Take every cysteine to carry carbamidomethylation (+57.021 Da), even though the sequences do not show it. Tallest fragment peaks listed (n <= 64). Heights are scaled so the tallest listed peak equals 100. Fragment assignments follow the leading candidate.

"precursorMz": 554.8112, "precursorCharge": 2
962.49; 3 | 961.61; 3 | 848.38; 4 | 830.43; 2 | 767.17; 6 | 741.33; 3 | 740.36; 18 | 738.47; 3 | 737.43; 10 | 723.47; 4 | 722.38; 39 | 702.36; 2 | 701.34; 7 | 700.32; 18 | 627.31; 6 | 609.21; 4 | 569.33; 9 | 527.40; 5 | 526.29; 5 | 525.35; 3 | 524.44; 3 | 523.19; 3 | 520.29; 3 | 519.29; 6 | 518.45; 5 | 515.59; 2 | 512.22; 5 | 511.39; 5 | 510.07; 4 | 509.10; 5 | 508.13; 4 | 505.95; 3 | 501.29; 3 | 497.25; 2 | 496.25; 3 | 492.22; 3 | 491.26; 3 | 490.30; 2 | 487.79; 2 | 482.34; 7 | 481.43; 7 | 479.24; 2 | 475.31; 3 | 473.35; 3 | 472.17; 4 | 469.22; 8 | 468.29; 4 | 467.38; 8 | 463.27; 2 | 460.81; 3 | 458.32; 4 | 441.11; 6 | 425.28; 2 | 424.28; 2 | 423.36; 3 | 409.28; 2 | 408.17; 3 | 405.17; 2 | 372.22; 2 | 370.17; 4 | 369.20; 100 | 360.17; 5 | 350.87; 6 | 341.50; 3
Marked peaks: y3 = 369.20; y4 = 482.34; y5 = 569.33; y7 = 737.43; b3 = 372.22; b4 = 469.22; b6 = 627.31; b7 = 740.36; b7-H2O = 722.38; y3+i = 370.17; b7-H2O+i = 723.47; y7+i = 738.47; b7+i = 741.33
Likeliest peptide: (pyro)-QFIPASLPPR
Est. probability: 0.99
Runners-up: none found
Mods: cyclisation to pyroglutamate on the N-terminus; Elemental formula: C53H81N13O13; Calculated mass: 1107.6077 Da; Precursor mass error: +0.2 ppm; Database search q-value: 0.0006; Source protein: Flagellum targeting protein kharon1 (TCDM_03483, V5B3K7); Protein positions: 257-266; Organism: Trypanosoma cruzi; Order not shown by the fragments: Q1-I3, P8-R10

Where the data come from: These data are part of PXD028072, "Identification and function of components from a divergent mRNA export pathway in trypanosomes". Organism: Trypanosoma cruzi Dm28c. Sample details: strain: Dm28c; genotype: wild type. Proteolytic enzyme: trypsin. Instrument for these spectra: LTQ Orbitrap XL ETD. Expect fragment mass errors of up to 0.5 m/z.